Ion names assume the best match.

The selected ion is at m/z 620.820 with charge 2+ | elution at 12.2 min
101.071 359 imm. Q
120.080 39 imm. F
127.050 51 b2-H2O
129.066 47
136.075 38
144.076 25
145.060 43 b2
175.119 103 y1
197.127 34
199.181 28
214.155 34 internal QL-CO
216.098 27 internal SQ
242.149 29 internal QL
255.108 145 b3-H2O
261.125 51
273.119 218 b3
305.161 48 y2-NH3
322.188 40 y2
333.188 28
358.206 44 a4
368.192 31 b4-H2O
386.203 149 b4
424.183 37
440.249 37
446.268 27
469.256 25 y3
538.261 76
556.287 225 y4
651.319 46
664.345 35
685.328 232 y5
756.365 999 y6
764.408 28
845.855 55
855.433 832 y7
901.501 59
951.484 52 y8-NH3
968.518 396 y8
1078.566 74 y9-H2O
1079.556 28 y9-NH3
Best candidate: GSQLVAESFFR [0.99]
Modifications: none | Chemical formula: C56H85N15O17 | Explained intensity: 87% | Bond coverage: 9 of 10

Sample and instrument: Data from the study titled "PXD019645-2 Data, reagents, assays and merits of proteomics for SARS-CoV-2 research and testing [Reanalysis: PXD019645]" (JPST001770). Enzymatic digestion was performed using trypsin. Analysis was carried out on Orbitrap Fusion Lumos.